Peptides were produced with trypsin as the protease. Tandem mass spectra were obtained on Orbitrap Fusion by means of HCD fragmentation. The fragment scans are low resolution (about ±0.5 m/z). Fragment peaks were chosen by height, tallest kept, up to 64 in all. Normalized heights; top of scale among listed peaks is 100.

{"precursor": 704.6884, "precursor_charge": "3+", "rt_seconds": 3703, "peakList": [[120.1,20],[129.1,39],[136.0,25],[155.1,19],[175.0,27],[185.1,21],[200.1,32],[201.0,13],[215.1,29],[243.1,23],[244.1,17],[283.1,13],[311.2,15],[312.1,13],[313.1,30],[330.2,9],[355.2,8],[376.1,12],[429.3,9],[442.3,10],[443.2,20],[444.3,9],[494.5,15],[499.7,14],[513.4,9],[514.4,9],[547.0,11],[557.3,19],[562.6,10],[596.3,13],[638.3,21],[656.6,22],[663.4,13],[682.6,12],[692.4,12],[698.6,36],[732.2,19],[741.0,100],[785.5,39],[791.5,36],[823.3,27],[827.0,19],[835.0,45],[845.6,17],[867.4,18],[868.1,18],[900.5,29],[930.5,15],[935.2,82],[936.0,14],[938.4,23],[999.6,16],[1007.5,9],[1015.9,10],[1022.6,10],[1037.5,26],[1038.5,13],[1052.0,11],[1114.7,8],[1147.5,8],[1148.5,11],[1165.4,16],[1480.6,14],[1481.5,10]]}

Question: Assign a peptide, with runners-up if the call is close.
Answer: QAIFATPAFQVDGKFDNSR (prob. 0.99)

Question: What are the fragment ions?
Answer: y1 175.0, y3 376.1, y5 638.3, y7 823.3, y8 938.4, y9 1037.5, y10 1165.4, y12++ 692.4, y13 1480.6, y13++ 741.0, y13+++ 494.5, y14++ 791.5, y15++ 827.0, y16++ 900.5, b2 200.1, b3 313.1, y10-H2O 1147.5, b4-NH3 443.2, precursor-H2O+++ 698.6, immonium F 120.1, y9 iso1 1038.5, y13 iso1 1481.5

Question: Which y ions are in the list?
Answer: y1, y3, y5, y7, y8, y9, y10, y12, y13, y14, y15 and y16.

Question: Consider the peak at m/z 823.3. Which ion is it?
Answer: m/z: 823.3 | Ion: y7 | Description: the last 7 residues (GKFDNSR), charge 1+

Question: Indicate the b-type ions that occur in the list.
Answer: b2 and b3.

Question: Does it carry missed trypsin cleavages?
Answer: 1, namely after K14.